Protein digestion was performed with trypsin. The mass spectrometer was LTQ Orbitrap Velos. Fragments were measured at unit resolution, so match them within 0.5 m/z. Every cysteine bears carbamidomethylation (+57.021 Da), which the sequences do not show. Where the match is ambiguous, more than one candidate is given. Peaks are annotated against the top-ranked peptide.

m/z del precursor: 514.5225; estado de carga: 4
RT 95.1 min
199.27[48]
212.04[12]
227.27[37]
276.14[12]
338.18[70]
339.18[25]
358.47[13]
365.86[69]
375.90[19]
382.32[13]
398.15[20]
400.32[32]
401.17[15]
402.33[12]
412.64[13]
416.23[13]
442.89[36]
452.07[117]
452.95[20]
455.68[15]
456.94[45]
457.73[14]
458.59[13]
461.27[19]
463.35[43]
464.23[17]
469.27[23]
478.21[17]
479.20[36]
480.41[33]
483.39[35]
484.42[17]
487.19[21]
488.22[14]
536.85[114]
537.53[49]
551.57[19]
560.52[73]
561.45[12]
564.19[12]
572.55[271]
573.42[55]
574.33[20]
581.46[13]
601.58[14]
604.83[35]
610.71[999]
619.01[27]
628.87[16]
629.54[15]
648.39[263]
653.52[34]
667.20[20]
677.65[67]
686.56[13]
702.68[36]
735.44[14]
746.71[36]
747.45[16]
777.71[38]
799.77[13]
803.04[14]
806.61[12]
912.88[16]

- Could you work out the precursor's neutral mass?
  The m/z less the proton mass (1.00728), all multiplied by 4, is 2054.061 Da.

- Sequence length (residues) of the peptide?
  Number of residues: 17.

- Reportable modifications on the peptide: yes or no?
  None.

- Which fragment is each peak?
  338.18 is y(2) | 463.35 is y(7)^2 | 536.85 is y(8)^2 | 572.55 is y(9)^2 | 452.07 is y(11)^3 | 777.71 is y(13)^2 | 610.71 is y(15)^3 | 648.39 is y(16)^3 | 227.27 is b(2) | 702.68 is b(6) | 400.32 is b(7)^2 | 456.94 is b(8)^2 | 199.27 is a(2)

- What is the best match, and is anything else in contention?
  ILFKAEPLAFTFSHDYR, near certain

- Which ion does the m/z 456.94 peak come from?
  The annotation at m/z 456.94 is b(8)^2, which stands for the first 8 residues (ILFKAEPL), charge 2+.

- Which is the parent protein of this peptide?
  Apolipoprotein B (APOB, A0A8V0XV56), residues 1923 to 1939.

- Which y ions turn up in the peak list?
  y2, y7, y8, y9, y11, y13, y15 and y16.